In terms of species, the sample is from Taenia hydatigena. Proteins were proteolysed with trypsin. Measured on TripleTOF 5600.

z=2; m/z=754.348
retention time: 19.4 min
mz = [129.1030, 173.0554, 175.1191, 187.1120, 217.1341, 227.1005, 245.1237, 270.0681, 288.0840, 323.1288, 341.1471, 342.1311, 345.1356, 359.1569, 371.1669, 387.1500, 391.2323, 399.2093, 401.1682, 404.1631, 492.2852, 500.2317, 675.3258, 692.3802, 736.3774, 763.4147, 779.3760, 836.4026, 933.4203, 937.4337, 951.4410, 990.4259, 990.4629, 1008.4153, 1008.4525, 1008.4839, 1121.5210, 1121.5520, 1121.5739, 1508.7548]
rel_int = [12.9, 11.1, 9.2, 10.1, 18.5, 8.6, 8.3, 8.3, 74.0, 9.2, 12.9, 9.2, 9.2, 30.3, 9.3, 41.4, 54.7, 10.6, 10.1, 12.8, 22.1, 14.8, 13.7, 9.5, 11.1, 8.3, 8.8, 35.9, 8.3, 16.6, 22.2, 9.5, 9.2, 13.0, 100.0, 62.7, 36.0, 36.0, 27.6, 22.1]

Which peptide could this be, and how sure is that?
GDDVLGDGSAETPFK
Reliability: confident, 99%

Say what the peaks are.
129.1030 [y1-H2O], 173.0554 [b2], 270.0681 [b3-H2O], 288.0840 [b3], 359.1569 [a4], 387.1500 [b4], 391.2323 [y3], 492.2852 [y4], 500.2317 [b5], 675.3258 [y6-NH3], 836.4026 [y8], 933.4203 [y9-H2O], 951.4410 [y9], 990.4629 [y10-H2O], 1008.4525 [y10], 1121.5520 [y11]

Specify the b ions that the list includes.
b2, b3, b4 and b5.

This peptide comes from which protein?
Asparagine--tRNA ligase, cytoplasmic (TASK_LOCUS8988, A0A0R3WDX4, Taenia asiatica), residues 17 to 31.

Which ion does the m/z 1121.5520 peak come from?
The ion y11 gives the peak at m/z 1121.5520; it corresponds to the last 11 residues (LGDGSAETPFK), charge 1+.

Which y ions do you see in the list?
y3, y4, y8, y9, y10 and y11.